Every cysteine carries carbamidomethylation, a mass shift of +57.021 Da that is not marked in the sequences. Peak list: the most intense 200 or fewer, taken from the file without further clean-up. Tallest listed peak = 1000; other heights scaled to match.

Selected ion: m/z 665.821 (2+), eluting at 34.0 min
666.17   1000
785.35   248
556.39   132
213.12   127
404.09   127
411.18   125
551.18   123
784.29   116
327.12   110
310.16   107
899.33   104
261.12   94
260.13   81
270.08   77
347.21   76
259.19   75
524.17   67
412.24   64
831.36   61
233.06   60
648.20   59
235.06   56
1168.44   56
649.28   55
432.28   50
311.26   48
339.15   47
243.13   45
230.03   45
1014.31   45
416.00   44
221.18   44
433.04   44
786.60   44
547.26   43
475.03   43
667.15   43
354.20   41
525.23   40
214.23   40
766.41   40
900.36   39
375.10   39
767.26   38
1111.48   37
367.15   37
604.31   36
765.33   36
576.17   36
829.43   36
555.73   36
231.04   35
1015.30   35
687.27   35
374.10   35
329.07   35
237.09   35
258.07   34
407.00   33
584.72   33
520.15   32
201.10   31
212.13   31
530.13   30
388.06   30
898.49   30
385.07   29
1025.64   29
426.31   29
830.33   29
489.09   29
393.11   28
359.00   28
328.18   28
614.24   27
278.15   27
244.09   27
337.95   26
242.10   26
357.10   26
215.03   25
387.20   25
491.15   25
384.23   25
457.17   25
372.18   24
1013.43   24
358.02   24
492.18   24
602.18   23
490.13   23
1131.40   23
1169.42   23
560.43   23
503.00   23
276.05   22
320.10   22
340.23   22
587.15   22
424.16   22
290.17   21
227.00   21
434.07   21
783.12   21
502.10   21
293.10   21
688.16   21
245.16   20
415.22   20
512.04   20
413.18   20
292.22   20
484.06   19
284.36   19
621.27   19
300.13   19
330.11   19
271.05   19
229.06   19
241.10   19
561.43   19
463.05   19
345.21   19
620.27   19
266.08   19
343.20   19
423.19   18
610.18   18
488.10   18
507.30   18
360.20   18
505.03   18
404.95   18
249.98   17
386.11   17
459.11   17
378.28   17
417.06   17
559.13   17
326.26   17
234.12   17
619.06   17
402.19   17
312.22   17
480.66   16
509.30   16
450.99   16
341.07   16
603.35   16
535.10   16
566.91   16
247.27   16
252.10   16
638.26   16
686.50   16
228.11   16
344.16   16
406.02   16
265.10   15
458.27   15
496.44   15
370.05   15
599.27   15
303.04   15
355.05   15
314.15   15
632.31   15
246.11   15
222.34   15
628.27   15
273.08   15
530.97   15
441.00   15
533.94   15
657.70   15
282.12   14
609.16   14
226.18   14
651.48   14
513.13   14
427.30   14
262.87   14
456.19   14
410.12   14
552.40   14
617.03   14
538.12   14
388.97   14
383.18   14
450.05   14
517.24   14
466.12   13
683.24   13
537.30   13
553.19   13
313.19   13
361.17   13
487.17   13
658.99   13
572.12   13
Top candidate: YGPDNPYLTYK
Match confidence: 0.90
Mods: none
Elemental formula: C63H87N13O19
Monoisotopic mass: 1329.6241 Da
Intensity explained: 9%
Protein match: Polyketide synthase PksR (pksR, O31784)
Precursor neutral mass: 1329.627 Da
Peak assignments: 411.18 is y3; 784.29 is y6; 310.16 is y2; 524.17 is y4; 221.18 is b2; 547.26 is b5; 687.27 is y5; 530.13 is b5-17; 898.49 is y7; 1013.43 is y8; 290.17 is a3; 688.16 is y5 isotope; 300.13 is b3-18

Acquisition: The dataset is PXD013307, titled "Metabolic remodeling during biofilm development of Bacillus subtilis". Sample from Bacillus subtilis subsp. subtilis NCIB 3610 = ATCC 6051 = DSM 10. Recorded for this sample: strain: NCIB 3610; material: pellicle biofilm cells; time: 32 h. enzyme=trypsin. Fragmentation type: HCD. Fragment m/z values are accurate only to about 0.5.